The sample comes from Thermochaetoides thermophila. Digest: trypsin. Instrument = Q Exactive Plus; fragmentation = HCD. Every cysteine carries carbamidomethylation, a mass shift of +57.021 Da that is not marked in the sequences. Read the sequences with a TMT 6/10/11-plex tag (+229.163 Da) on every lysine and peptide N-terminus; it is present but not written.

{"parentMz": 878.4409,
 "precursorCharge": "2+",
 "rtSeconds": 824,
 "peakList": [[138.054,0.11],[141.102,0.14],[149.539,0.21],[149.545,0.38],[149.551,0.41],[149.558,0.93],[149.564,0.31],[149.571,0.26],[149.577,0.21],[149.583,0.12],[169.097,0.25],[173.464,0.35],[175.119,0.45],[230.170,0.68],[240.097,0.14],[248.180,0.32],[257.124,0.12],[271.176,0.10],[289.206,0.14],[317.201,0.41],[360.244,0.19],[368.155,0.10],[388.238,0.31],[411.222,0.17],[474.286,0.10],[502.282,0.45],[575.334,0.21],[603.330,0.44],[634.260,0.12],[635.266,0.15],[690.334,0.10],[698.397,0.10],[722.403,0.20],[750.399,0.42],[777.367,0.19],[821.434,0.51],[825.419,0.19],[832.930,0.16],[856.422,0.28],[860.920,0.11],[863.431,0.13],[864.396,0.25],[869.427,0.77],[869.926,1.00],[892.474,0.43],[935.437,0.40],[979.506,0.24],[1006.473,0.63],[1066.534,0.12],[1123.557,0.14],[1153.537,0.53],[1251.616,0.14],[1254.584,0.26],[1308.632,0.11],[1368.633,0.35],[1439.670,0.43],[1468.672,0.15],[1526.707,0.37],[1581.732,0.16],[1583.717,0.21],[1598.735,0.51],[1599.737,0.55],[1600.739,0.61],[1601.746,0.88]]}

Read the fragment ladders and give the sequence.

A precursor at m/z 878.4409 with charge 2+ means a neutral mass of 1754.867 Da.

y-ion series, C-terminus onward, starting at 19.018 (water plus a proton):
y1 175.119: +156.101 = R
y? 690.334: +515.215 = a stretch of undetermined residues
y? 777.367: +87.033 = S
y? 864.396: +87.029 = S
y? 935.437: +71.041 = A
y? 1006.473: +71.036 = A
y? 1153.537: +147.064 = F
y? 1254.584: +101.047 = T
y? 1368.633: +114.049 = N
y? 1439.670: +71.037 = A
End of the y ladder to MH+: 316.20 = S with the terminal +229.16

With a proton (1.007) as the starting point, the b ladder from the N-terminus reads:
b1 317.201: +316.194 = S with the terminal +229.16
b2 388.238: +71.037 = A
b3 502.282: +114.044 = N
b4 603.330: +101.048 = T
b5 750.399: +147.069 = F
b6 821.434: +71.035 = A
b7 892.474: +71.040 = A
b8 979.506: +87.032 = S
b9 1066.534: +87.028 = S
b10 1123.557: +57.023 = G
b11 1251.616: +128.059 = Q
b12 1308.632: +57.016 = G
b13 1468.672: +160.040 = C(+57.02)
What is left from the last b ion to MH+ less water: 269.19 = a gap that may be L/I + R (this step gives no order)

b 1468.672 plus y 175.119 differs from the neutral mass plus two protons by 113.09 = L/I

Sequence matched: SANTFAASSGQGCIR (theoretical mass 1754.857 Da). The masses do not tell L from I, so that choice is not read from the ladders.

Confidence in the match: good
Peak assignments: 175.119 y1+, 690.334 y6+, 777.367 y7+, 864.396 y8+, 935.437 y9+, 1006.473 y10+, 1153.537 y11+, 1254.584 y12+, 1368.633 y13+, 1439.670 y14+, 317.201 b1+, 388.238 b2+, 502.282 b3+, 603.330 b4+, 750.399 b5+, 821.434 b6+, 892.474 b7+, 979.506 b8+, 1066.534 b9+, 1123.557 b10+, 1251.616 b11+, 1308.632 b12+, 1468.672 b13+, 271.176 y2-NH3+, 289.206 a1+, 360.244 a2+, 474.286 a3+, 575.334 a4+, 722.403 a5+, 869.427 prec-H2O++, 869.926 prec-NH3++, 230.170 cleaved tag